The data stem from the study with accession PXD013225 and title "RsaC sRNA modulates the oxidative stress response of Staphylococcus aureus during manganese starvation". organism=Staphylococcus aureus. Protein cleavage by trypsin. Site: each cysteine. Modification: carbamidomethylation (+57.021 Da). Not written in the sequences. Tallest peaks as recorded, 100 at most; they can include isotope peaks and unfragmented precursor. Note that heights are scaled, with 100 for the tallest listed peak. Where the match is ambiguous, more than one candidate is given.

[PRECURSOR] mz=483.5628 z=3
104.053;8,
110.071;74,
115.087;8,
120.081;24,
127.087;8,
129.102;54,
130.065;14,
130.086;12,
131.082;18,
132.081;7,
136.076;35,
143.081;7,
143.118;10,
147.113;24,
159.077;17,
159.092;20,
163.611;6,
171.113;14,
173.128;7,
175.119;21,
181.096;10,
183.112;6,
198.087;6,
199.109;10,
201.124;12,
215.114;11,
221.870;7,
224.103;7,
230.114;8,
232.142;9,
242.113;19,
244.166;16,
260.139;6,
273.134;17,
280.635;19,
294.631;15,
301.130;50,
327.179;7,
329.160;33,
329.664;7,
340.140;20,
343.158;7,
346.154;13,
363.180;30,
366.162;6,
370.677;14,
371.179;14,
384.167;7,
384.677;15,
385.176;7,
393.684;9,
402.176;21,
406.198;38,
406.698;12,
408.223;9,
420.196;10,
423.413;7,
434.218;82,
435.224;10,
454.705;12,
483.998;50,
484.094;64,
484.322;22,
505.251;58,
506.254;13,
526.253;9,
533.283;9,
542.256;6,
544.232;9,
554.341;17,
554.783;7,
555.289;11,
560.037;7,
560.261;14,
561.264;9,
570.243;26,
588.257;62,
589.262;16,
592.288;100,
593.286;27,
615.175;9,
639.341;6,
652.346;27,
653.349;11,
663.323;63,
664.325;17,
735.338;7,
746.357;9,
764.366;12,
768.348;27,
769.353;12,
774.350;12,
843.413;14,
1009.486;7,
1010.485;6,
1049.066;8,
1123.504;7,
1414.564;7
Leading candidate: HYTWPTASAAMGR (secure)
Elemental formula: C64H93N19O18S
Mass error: -0.1 ppm
Share of listed intensity explained: 58%
Protein match: 33 kDa chaperonin (hslO, P64400)
Position in protein: 34-46
Protein's organism: Staphylococcus aureus
Precursor neutral mass: 1447.667 Da
Stretches of unproven order: H1-Y2
Annotated peaks: 104.053 -> M immonium, 110.071 -> H immonium, 115.087 -> internal AA-CO, 131.082 -> internal AS-CO, 136.076 -> Y immonium, 143.081 -> internal AA, 159.077 -> internal AS, 159.092 -> W immonium, 171.113 -> internal PT-CO, 175.119 -> y1, 181.096 -> internal PT-H2O, 199.109 -> internal PT, 215.114 -> y2-NH3, 230.114 -> internal ASA, 232.142 -> y2, 273.134 -> a2, 294.631 -> b4 2+, 301.130 -> b2, 343.158 -> b5 2+, 346.154 -> y3-NH3, 363.180 -> y3, 384.167 -> b3-H2O, 384.677 -> b6-H2O 2+, 385.176 -> b6-H2O 2+ isotope, 393.684 -> b6 2+, 402.176 -> b3, 420.196 -> b7-H2O 2+, 434.218 -> y4, 435.224 -> y4 isotope, 505.251 -> y5, 506.254 -> y5 isotope, 560.261 -> a4, 561.264 -> a4 isotope, 570.243 -> b4-H2O, 588.257 -> b4, 589.262 -> b4 isotope, 592.288 -> y6, 593.286 -> y6 isotope, 663.323 -> y7, 664.325 -> y7 isotope, 746.357 -> y8-H2O, 764.366 -> y8, 768.348 -> b6-H2O, 769.353 -> b6-H2O isotope, 843.413 -> y9-H2O